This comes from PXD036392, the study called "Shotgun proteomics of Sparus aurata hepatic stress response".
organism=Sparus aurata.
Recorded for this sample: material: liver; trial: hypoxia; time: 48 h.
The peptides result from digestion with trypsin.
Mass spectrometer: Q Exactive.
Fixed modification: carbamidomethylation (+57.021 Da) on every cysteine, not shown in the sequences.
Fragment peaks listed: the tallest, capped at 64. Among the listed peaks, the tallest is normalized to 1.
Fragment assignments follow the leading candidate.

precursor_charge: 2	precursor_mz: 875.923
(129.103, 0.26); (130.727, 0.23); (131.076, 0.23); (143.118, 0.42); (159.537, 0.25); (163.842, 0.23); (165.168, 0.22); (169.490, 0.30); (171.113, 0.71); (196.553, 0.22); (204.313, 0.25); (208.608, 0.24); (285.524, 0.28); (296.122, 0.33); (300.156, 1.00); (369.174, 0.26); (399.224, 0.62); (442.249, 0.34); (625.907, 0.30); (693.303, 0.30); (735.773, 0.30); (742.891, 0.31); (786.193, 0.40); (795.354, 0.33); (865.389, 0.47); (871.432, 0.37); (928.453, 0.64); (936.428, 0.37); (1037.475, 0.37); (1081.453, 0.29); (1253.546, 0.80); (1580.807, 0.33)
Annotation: y7 at 693.303, y9 at 865.389, y10 at 936.428, y11 at 1037.475, y13 at 1253.546, b2 at 171.113, b3 at 300.156, b4 at 399.224, y1-H2O at 129.103, a2 at 143.118
Proposed peptide: AVEVVSETAATSASDDAK (0.90)
Modified residues: none; Cleavages seen: 8 of 17; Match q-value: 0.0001; From protein: Neurobeachin (LRBA, A0A671U652); Organism: Sparus aurata; Neutral mass: 1749.831 Da